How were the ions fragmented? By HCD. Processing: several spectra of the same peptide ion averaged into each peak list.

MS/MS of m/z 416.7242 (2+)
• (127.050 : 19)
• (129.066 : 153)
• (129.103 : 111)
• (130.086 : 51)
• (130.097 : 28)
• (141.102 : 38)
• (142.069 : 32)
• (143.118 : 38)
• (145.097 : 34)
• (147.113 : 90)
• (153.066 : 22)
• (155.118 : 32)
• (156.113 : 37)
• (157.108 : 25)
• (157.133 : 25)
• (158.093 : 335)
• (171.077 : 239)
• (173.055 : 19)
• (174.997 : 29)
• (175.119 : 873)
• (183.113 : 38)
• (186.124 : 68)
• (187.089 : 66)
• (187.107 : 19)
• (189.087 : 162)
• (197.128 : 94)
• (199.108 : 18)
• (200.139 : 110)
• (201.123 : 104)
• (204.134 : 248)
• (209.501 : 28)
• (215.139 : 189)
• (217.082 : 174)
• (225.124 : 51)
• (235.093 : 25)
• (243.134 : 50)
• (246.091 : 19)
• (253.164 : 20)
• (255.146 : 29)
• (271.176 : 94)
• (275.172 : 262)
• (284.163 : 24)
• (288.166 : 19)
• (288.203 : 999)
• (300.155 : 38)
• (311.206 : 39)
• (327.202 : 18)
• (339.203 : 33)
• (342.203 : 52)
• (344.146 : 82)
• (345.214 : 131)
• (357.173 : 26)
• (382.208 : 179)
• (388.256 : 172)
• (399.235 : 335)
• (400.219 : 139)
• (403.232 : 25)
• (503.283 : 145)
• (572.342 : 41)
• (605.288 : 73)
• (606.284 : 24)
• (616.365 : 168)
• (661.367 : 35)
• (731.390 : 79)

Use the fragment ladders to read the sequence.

Given a precursor m/z of 416.7242 and a charge of 2+, the neutral mass equals 831.434 Da.

y series, reading in from the C-terminus, initial value water plus a proton (19.018):
y1 147.113: +128.095 = K
y2 204.134: +57.021 = G
y3 275.172: +71.038 = A
y4 388.256: +113.084 = L/I
y5 503.283: +115.027 = D
y6 616.365: +113.082 = L/I
y7 731.390: +115.025 = D
How far from the last y ion to MH+? 101.05 = T

It matches TDLDLAGK, which is 831.434 Da by calculation. Note that the steps do not separate L from I.

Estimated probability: 99%
Peaks accounted for: 129.103 is y1-H2O, 130.086 is y1-NH3, 147.113 is y1, 186.124 is y2-H2O, 187.107 is y2-NH3, 189.087 is a2, 204.134 is y2, 217.082 is b2, 275.172 is y3, 300.155 is internal-DLA, 342.203 is internal-LDL, 344.146 is internal-DLD, 357.173 is internal-DLAG, 388.256 is y4, 503.283 is y5, 616.365 is y6, 731.390 is y7